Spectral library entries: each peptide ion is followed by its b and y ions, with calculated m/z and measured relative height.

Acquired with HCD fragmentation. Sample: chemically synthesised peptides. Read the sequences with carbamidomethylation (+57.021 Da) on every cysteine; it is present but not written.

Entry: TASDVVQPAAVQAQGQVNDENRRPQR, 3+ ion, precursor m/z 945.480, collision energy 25
474.219 (18) = b5
573.288 (9) = b6
701.346 (9) = b7
940.473 (27) = b10
1067.547 (100) = y19 2+
1131.576 (36) = y20 2+
1181.110 (27) = y21 2+

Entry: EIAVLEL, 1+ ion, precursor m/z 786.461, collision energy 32
243.134 (91) = b2
261.145 (8) = y2
314.171 (100) = b3
374.229 (8) = y3
413.239 (63) = b4
473.297 (2) = y4
526.324 (10) = b5
655.366 (4) = b6

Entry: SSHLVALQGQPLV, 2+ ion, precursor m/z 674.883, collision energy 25
231.170 (3) = y2
312.130 (2) = b3
328.223 (100) = y3
418.735 (4) = b8 2+
425.214 (6) = b4
447.246 (2) = b9 2+
511.275 (16) = b10 2+
513.303 (2) = y5
524.283 (15) = b5
559.801 (19) = b11 2+
595.320 (12) = b6
616.343 (10) = b12 2+
641.362 (4) = y6
708.404 (16) = b7
754.446 (1) = y7
825.483 (2) = y8
836.462 (14) = b8
893.484 (5) = b9
1021.543 (62) = b10

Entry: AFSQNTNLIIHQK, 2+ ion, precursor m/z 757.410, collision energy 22
147.113 (7) = y1
219.113 (14) = b2
275.171 (22) = y2
412.230 (56) = y3
434.203 (7) = b4
525.314 (35) = y4
548.246 (8) = b5
604.841 (19) = y10 2+
638.398 (22) = y5
648.357 (100) = y11 2+
721.891 (12) = y12 2+
751.482 (10) = y6
865.525 (17) = y7
876.421 (12) = b8
966.573 (20) = y8
989.505 (15) = b9
1080.616 (29) = y9
1102.589 (18) = b10
1239.648 (19) = b11
1295.707 (16) = y11
1367.707 (7) = b12

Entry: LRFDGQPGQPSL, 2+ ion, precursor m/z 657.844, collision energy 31
132.102 (2) = y1
219.134 (14) = y2
270.192 (2) = b2
316.187 (79) = y3
436.225 (2) = b8 2+
500.254 (2) = b9 2+
532.288 (10) = b4
548.780 (1) = b10 2+
589.309 (5) = b5
598.320 (11) = y6
717.368 (65) = b6
814.421 (1) = b7
871.442 (14) = b8
999.501 (100) = b9

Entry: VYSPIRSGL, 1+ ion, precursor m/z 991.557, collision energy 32
263.139 (16) = b2
350.171 (30) = b3
432.257 (27) = y4
447.224 (19) = b4
560.308 (17) = b5
642.393 (69) = y6
716.409 (100) = b6
729.425 (27) = y7
803.441 (26) = b7
860.462 (27) = b8
892.489 (9) = y8

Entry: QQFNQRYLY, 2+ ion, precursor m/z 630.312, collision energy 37
182.081 (30) = y1
257.124 (10) = b2
295.165 (9) = y2
404.193 (2) = b3
539.775 (11) = b8 2+
614.330 (20) = y4
742.388 (31) = y5
802.395 (5) = b6
856.431 (51) = y6
965.459 (3) = b7
1003.500 (100) = y7
1131.558 (10) = y8

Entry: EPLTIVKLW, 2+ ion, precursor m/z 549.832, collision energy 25
205.097 (39) = y1
227.103 (3) = b2
318.181 (18) = y2
329.718 (1) = y5 2+
340.187 (2) = b3
380.242 (6) = y6 2+
436.784 (13) = y7 2+
441.234 (3) = b4
446.276 (43) = y3
485.310 (10) = y8 2+
545.345 (100) = y4
653.387 (2) = b6
658.429 (57) = y5
759.476 (45) = y6
872.560 (18) = y7
894.566 (5) = b8

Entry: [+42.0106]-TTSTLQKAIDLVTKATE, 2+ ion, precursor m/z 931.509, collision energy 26
148.060 (3) = y1
320.145 (3) = y3
433.193 (9) = b4
448.240 (23) = y4
546.277 (11) = b5
549.288 (48) = y5
551.293 (5) = b10 2+
607.835 (7) = b11 2+
648.356 (17) = y6
657.369 (11) = b12 2+
658.875 (2) = y12 2+
674.336 (3) = b6
707.893 (14) = b13 2+
761.440 (24) = y7
771.940 (4) = b14 2+
807.459 (100) = b15 2+
809.457 (5) = y15 2+
857.983 (66) = b16 2+
859.980 (6) = y16 2+
873.468 (15) = b8
876.467 (20) = y8
986.552 (21) = b9
989.551 (7) = y9
1060.589 (15) = y10
1101.579 (35) = b10
1188.683 (10) = y11
1214.663 (8) = b11
1313.731 (23) = b12
1316.742 (6) = y12
1414.779 (11) = b13
1429.826 (4) = y13
1530.874 (2) = y14
1542.874 (4) = b14

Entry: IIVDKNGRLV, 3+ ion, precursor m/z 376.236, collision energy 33
118.086 (3) = y1
227.175 (8) = b2
231.170 (3) = y2
343.719 (39) = y6 2+
387.271 (2) = y3
401.233 (57) = y7 2+
444.293 (38) = y4
450.767 (36) = y8 2+
507.309 (14) = y9 2+
558.336 (100) = y5
686.431 (43) = y6
801.458 (67) = y7
900.526 (9) = y8

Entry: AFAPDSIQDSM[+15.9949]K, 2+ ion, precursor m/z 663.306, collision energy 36
147.113 (13) = y1
219.113 (100) = b2
290.150 (10) = b3
294.148 (7) = y2
381.180 (19) = y3
496.207 (17) = y4
518.734 (30) = y9 2+
554.253 (3) = y10 2+
624.266 (19) = y5
737.350 (9) = y6
824.382 (25) = y7
939.409 (24) = y8
945.431 (2) = b9
1036.462 (23) = y9
1107.499 (5) = y10